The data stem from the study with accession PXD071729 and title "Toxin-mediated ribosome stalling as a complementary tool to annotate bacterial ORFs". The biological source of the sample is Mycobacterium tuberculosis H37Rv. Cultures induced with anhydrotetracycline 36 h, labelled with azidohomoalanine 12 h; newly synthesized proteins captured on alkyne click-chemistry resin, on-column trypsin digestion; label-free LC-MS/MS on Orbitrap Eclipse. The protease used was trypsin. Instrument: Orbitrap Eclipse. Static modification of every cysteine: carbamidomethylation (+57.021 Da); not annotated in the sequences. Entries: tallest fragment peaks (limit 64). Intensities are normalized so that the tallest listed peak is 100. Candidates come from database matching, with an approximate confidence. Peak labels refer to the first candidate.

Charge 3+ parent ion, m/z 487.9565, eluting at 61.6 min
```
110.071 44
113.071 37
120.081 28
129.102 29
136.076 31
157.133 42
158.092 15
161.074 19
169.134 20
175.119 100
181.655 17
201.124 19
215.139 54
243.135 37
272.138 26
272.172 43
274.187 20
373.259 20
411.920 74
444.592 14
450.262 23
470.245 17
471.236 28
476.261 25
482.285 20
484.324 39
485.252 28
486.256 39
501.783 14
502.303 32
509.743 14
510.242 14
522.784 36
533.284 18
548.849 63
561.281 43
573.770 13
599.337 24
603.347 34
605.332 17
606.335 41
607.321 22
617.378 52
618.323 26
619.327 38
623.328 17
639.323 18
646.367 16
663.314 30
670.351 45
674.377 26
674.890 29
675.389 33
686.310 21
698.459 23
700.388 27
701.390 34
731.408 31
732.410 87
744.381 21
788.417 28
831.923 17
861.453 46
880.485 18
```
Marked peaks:
ion	m/z
y1	175.119
y6	698.459
y8 2+	484.324
y9 2+	548.849
y10 2+	617.378
y10 3+	411.920
y11 2+	674.890
y11 3+	450.262
b7	861.453
y1-NH3	158.092
a2	201.124
p-NH3 3+	482.285
imm. H	110.071
y11 2+ iso1	675.389
First choice: LDHELRPVIITR (prob. 99%)
Formula: C65H112N20O18
Monoisotopic mass: 1460.8463 Da
Intensity explained: 29%
Cleavages seen: 7 of 11
Protein match: Ribonuclease PH (rph, P9WGZ7)
Location: 9-20
Organism: Mycobacterium tuberculosis
Observed mass: 1460.848 Da
Residues whose order the peaks leave open: L5-R6, V8-T11
Probably co-isolated: SRYPGLNATEVVR, 3+, precursor 487.93. Ions: y2 274.187, y3 373.259, y4 502.303, b5 561.281, y5 603.347